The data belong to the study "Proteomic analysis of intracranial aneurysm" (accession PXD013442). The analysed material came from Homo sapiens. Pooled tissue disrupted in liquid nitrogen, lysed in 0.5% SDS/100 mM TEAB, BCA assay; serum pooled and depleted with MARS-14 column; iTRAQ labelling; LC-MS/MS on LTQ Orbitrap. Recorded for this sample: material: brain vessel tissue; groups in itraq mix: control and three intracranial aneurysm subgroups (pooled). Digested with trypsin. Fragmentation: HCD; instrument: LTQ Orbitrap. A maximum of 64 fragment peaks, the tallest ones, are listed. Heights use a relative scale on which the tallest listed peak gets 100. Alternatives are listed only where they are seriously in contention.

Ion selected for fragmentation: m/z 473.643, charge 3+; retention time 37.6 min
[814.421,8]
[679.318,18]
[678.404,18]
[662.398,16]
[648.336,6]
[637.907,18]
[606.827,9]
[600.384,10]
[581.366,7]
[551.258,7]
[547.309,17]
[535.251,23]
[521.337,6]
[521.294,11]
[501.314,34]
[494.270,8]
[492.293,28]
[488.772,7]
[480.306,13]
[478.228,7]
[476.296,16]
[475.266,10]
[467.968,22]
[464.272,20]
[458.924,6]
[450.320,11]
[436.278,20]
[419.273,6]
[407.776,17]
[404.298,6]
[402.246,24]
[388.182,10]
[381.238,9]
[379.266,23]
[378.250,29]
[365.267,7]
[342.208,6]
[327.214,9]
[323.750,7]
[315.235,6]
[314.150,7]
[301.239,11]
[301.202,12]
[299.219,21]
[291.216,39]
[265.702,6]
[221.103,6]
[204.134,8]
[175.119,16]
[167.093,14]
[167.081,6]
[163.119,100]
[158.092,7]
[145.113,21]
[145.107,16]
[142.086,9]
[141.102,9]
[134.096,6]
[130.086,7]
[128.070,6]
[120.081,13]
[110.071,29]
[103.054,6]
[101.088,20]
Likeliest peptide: (itraq4)-IK(itraq4)VQGLNSK(itraq4) (0.99)
Molecular formula: C55[13C]9H115N16[15N]3O16 | Calculated mass: 1417.8982 Da | Protein: Filamin-C (FLNC, Q14315) | Residues: 969-977 | Species: Homo sapiens | Neutral mass: 1417.907 Da
Assigned peaks: 291.22 y1, 378.25 y2, 492.29 y3, 379.27 b4^2, 467.97 precursor-NH3^3, 407.78 b5^2, 662.40 y5, 475.27 y3-NH3, 581.37 y8^2, 265.70 b2^2, 521.34 b7^2, 315.24 b3^2